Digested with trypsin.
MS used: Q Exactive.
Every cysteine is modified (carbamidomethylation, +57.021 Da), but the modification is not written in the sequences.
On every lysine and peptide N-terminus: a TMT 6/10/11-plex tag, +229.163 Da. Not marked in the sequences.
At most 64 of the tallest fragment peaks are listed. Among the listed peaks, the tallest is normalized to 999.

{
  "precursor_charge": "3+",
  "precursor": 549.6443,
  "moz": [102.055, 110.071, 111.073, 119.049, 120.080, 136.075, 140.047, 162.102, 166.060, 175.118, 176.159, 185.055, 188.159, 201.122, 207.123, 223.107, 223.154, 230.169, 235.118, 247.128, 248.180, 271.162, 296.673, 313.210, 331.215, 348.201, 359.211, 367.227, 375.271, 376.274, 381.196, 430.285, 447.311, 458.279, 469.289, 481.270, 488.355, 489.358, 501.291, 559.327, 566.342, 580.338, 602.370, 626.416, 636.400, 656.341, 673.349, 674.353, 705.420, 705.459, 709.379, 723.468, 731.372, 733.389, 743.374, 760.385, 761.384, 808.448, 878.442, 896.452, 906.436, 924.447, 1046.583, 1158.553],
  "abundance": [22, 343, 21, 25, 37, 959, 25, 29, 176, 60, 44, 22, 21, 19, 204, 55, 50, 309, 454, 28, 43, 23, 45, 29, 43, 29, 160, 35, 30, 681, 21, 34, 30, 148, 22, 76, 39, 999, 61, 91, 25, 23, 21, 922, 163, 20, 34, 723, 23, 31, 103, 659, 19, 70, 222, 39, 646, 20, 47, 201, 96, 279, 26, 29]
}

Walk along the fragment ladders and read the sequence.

At charge 3+, a precursor m/z of 549.6443 gives a neutral mass of 1645.911 Da.

The y ladder begins at 19.018 (water plus a proton) and is read from the C-terminus:
y1 376.274: +357.256 = K(+229.16)
y2 489.358: +113.084 = L/I
y3 626.416: +137.058 = H
y4 723.468: +97.052 = P
Mass difference, last y ion to MH+: 923.45 = an unresolved gap

b ladder from the N-terminus, baseline proton = 1.007:
b1 359.211: +358.204 = E with the terminal +229.16
b2 458.279: +99.068 = V
b3 559.327: +101.048 = T
b4 674.353: +115.026 = D
b5 761.384: +87.031 = S
b6 924.447: +163.063 = Y
b8 1158.553: +234.106 = tentatively A + Y, or F + S, or H + P, order unknown
The gap from the last b ion to the whole peptide (MH+, less water) is 470.35, which corresponds to tentatively K(+229.16) + L/I, order unknown

Assigned peptide EVTDSYPHLK, theoretical mass 1645.908 Da. The steps do not tell L from I, so the letters chosen there are not shown by the ladders.

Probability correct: 99%
Labelled peaks: 489.358 [y2]; 136.075 [Y immonium]; 626.416 [y3]; 674.353 [b4]; 376.274 [y1]; 723.468 [y4]; 761.384 [b5]; 235.118 [internal-PH]; 110.071 [H immonium]; 230.169 [intact tag]; 924.447 [b6]; 743.374 [b5-18]; 207.123 [internal-PH-28]; 896.452 [a6]; 359.211 [b1]; 458.279 [b2]; 906.436 [b6-18]; 559.327 [b3]; 733.389 [a5]; 331.215 [a1]; 430.285 [a2]; 705.459 [y4-18]; 1158.553 [b8]; 348.201 [internal-PHL]; 102.055 [E immonium]; 111.073 [H immonium M+1]; 656.341 [b4-18]; 201.122 [internal-VT]